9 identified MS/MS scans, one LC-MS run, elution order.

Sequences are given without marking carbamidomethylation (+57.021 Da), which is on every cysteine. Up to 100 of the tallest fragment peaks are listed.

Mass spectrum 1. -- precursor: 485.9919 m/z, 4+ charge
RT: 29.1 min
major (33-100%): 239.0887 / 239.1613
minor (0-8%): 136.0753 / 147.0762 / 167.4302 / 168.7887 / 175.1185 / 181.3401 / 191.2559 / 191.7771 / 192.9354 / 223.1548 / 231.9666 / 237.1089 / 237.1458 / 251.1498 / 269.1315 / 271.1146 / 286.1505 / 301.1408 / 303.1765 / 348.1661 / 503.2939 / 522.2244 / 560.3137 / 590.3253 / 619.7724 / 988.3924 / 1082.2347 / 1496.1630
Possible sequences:
1. HLDSSSNERPDISSIQR (prob. 90%)
Modifications: none; Intensity explained: 19%; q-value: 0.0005
Peak assignments:
175.1185 → y1
303.1765 → y2
503.2939 → y4
590.3253 → y5
251.1498 → b2
619.7724 → b11 2+
286.1505 → y2-NH3
348.1661 → b3-H2O
522.2244 → b5-H2O
223.1548 → a2

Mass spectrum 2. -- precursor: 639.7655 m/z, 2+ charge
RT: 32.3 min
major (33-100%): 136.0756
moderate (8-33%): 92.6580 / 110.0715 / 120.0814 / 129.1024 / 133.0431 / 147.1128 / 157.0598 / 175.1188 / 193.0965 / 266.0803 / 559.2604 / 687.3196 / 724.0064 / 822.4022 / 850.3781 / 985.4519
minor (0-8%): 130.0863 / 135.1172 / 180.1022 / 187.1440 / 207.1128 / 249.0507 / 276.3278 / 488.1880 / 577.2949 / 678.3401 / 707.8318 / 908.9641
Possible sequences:
1. RVDGMQYYCS (prob. 90%)
Modifications: only the fixed ones; Intensity explained: 41%; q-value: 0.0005
Peak assignments:
266.0803 → y2
559.2604 → b5
687.3196 → b6
850.3781 → b7
133.0431 → imm(C(cam))
136.0756 → imm(Y)

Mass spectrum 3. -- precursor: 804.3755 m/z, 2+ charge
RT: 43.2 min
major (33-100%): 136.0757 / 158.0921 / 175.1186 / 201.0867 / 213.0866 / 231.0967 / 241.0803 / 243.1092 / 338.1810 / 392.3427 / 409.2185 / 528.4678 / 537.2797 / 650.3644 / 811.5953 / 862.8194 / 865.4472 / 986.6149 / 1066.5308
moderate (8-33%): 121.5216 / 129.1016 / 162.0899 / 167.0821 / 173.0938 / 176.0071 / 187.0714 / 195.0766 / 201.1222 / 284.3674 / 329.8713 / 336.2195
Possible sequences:
1. KDHECKLCGASFR (prob. 90%)
Modifications: only the fixed ones; Intensity explained: 20%; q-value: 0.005
Peak assignments:
175.1186 → y1
409.2185 → y3
537.2797 → y5
158.0921 → y1-NH3

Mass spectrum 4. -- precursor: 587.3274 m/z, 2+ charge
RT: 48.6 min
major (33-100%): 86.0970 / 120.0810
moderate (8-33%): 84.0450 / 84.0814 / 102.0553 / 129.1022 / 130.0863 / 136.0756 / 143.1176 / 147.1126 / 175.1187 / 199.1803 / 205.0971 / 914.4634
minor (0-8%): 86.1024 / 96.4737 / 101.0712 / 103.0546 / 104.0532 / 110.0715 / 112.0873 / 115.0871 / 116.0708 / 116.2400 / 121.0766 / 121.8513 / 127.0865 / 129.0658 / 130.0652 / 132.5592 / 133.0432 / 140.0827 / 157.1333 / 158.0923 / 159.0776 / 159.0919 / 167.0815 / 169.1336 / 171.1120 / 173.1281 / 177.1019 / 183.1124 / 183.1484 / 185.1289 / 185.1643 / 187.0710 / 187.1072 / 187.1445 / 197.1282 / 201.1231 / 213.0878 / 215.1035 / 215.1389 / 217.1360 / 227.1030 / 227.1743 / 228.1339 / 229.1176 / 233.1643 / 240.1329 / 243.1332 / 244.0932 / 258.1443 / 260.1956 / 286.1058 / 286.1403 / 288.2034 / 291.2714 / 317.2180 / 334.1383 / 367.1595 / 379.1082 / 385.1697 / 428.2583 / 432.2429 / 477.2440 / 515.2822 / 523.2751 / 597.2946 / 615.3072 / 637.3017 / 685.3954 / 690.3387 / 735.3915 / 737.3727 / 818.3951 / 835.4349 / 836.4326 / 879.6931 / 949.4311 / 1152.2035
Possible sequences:
1. GESGILGKDGLK (prob. 90%)
Modifications: none; Intensity explained: 39%; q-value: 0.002
Peak assignments:
147.1126 → y1
260.1956 → y2
317.2180 → y3
432.2429 → y4
187.0710 → b2
914.4634 → b10
129.1022 → y1-H2O
130.0863 → y1-NH3
159.0776 → a2
240.1329 → int SGI-H2O
258.1443 → int SGI
286.1403 → int DGL
84.0450 → imm(E-H2O)
84.0814 → imm(K-NH3)
86.0970 → imm(L/I)
102.0553 → imm(E)

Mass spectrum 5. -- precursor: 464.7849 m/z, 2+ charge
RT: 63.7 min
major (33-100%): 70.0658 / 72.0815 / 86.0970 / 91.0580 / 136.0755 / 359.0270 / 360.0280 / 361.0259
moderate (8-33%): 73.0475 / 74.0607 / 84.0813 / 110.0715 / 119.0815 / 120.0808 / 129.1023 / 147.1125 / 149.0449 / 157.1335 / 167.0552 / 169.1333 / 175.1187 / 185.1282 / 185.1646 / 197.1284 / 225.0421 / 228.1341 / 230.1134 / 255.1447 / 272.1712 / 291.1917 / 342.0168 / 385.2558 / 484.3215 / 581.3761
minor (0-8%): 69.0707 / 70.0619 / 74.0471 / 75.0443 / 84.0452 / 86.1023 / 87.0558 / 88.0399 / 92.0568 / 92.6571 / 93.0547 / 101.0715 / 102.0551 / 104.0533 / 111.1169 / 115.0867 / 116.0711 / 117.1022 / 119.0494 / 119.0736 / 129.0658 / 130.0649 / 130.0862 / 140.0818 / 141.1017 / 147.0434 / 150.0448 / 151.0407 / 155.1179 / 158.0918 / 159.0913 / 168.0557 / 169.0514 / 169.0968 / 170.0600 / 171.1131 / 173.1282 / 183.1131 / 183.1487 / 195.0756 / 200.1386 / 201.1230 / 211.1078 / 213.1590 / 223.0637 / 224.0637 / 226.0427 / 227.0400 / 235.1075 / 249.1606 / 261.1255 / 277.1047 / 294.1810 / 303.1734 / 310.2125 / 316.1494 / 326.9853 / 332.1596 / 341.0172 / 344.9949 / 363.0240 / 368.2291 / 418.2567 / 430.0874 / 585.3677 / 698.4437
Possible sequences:
1. ALYPVIPR (prob. 99%)
Modifications: none; Intensity explained: 40%; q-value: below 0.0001
Peak assignments:
175.1187 → y1
272.1712 → y2
385.2558 → y3
484.3215 → y4
581.3761 → y5
291.1917 → y5 2+
185.1282 → b2
158.0918 → y1-NH3
255.1447 → y2-NH3
368.2291 → y3-NH3
157.1335 → a2
310.2125 → int PVI
70.0658 → imm(P)
72.0815 → imm(V)
86.0970 → imm(L/I)
136.0755 → imm(Y)

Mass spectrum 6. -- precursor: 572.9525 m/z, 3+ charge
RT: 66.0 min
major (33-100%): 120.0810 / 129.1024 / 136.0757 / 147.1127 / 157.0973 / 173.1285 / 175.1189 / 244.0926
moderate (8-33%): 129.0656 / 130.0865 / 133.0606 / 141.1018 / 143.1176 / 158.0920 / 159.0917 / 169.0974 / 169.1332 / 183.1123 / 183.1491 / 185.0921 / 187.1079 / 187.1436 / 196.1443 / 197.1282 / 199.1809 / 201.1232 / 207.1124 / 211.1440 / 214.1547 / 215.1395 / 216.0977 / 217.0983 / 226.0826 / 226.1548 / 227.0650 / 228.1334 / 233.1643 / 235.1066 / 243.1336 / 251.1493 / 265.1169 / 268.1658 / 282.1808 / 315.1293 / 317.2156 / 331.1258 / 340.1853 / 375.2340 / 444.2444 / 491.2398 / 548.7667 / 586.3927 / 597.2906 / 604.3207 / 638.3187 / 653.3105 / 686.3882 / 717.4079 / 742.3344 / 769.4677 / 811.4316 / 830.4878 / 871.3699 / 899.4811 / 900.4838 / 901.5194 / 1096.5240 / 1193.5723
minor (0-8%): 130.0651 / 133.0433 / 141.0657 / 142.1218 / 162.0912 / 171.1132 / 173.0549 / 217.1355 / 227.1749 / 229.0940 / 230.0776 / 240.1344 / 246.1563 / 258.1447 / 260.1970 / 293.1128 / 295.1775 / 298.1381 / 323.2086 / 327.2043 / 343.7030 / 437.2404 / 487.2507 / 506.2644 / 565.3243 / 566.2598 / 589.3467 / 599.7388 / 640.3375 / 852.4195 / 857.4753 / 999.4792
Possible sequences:
1. SPPLEPPKESMWYR (prob. 99%)
Modifications: none; Intensity explained: 22%; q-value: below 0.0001
Peak assignments:
175.1189 → y1
742.3344 → y5
871.3699 → y6
999.4792 → y7
1096.5240 → y8
548.7667 → y8 2+
185.0921 → b2
1193.5723 → b11
597.2906 → b11 2+
158.0920 → y1-NH3
491.2398 → y7-H2O 2+
506.2644 → b5-H2O
157.0973 → a2
323.2086 → int PPK
340.1853 → int PLE
437.2404 → int PPLE
136.0757 → imm(Y)
159.0917 → imm(W)

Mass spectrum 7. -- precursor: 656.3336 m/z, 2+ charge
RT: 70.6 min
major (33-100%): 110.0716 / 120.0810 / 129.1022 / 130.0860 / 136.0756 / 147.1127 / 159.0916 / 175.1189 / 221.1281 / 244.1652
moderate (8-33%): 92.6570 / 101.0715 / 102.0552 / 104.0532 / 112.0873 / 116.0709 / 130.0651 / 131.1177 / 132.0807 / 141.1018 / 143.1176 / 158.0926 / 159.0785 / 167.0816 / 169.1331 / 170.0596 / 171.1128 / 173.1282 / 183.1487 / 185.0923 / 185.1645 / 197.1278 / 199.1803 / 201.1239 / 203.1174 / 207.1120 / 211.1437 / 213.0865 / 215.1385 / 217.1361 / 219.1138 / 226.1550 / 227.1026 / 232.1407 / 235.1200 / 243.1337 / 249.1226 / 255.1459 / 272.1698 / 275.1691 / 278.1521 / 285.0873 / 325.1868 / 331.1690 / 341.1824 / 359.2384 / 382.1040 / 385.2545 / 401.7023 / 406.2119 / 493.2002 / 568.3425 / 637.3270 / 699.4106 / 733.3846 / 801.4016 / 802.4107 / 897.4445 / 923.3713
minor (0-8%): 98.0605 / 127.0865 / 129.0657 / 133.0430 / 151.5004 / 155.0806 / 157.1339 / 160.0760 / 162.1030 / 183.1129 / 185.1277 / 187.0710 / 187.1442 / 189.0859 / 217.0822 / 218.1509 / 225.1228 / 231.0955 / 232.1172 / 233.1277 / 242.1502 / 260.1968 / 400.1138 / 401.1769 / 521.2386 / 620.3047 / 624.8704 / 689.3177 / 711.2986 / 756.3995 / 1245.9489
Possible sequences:
1. TFTTQLVDMGAK (prob. 99%)
Modifications: none; Intensity explained: 25%; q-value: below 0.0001
Peak assignments:
147.1127 → y1
218.1509 → y2
275.1691 → y3
406.2119 → y4
521.2386 → y5
620.3047 → y6
733.3846 → y7
249.1226 → b2
129.1022 → y1-H2O
130.0860 → y1-NH3
201.1239 → y2-NH3
221.1281 → a2
101.0715 → imm(Q)
104.0532 → imm(M)
120.0810 → imm(F)

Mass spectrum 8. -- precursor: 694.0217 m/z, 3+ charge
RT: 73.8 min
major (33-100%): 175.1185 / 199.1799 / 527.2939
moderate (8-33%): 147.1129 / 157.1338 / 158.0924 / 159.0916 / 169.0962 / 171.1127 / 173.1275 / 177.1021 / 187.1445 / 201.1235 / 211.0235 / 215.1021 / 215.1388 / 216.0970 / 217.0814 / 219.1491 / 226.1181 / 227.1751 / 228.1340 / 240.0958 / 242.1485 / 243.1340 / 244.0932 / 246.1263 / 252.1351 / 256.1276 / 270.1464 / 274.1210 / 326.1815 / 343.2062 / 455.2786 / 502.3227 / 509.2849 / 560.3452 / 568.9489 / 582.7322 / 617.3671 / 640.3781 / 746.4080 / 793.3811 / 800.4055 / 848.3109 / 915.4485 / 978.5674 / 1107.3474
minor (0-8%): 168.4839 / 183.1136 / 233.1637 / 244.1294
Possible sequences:
1. VDSPSHGLVTSSLCIPSPAR (prob. 90%)
Modifications: only the fixed ones; Intensity explained: 36%; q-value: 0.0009
Peak assignments:
175.1185 → y1
343.2062 → y3
527.2939 → y5
640.3781 → y6
800.4055 → y7
215.1021 → b2
793.3811 → b8
158.0924 → y1-NH3
326.1815 → y3-NH3
509.2849 → y5-H2O
256.1276 → int SPA

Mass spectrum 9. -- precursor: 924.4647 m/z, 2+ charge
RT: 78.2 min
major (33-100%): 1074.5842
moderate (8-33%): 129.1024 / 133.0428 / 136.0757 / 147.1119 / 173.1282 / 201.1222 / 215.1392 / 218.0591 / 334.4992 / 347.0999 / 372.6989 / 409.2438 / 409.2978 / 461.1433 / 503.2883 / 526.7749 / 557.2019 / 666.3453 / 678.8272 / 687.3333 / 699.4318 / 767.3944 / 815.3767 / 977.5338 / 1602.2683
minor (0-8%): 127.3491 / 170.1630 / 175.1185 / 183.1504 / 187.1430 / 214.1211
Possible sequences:
1. TVCGENLPPLTYDQLK (prob. 90%)
Modifications: only the fixed ones; Intensity explained: 73%; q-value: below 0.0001
Peak assignments:
147.1119 → y1
503.2883 → y4
666.3453 → y5
767.3944 → y6
977.5338 → y8
1074.5842 → y9
201.1222 → b2
129.1024 → y1-H2O
173.1282 → a2
187.1430 → int LT-CO
215.1392 → int LT
218.0591 → int CG
347.0999 → int CGE
409.2438 → int PPLT
461.1433 → int CGEN
687.3333 → int PPLTYD
133.0428 → imm(C(cam))
136.0757 → imm(Y)

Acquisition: This sample is of Homo sapiens origin. Digestion enzyme: trypsin. Instrument = Q Exactive; fragmentation = HCD.